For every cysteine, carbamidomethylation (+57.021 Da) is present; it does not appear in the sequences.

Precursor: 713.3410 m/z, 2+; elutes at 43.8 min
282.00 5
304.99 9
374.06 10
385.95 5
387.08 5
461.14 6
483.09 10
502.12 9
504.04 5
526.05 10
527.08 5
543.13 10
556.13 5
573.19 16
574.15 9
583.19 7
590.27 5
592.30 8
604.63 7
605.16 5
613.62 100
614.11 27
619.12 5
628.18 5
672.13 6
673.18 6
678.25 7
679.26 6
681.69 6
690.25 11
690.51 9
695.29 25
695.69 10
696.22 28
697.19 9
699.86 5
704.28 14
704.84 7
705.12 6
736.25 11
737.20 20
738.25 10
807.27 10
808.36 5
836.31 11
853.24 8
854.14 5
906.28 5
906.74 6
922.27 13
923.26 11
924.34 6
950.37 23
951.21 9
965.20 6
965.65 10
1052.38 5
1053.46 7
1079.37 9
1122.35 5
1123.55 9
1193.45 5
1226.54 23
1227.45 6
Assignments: 374.06 is y3 +AQR, 502.12 is y4 +Q, 573.19 is y5 +A, 736.25 is y6 +Y, 807.27 is y7 +A, 922.27 is y8 +D, 628.18 is y11++ +ADF, 504.04 is b5, 619.12 is b6 +D, 690.25 is b7 +A, 853.24 is b8 +Y, 924.34 is b9 +A, 1123.55 is b11 +QA, 556.13 is y5-NH3, 672.13 is b7-H2O, 673.18 is b7-NH3, 906.28 is b9-H2O, 704.28 is precursor-H2O++, 808.36 is y7 iso1, 854.14 is b8 iso1
Likeliest peptide: VAADFDAYAQAQR [99%]
PTMs: none
Calculated monoisotopic mass: 1424.6684 Da
Mass error: -0.7 ppm
Explained intensity: 24%
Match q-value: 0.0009
Stretches of unproven order: V1-A2, A3-F5, Q12-R13

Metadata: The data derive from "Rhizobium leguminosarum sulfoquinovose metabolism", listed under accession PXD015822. Organism of origin: Rhizobium cf. leguminosarum. Recorded for this sample: material: whole cell lysate; treatment: sulfoquinovose. Enzyme: trypsin. Peptides were fragmented with CID and the spectra were recorded on LTQ Orbitrap Elite. Fragments were measured at unit resolution, so match them within 0.5 m/z.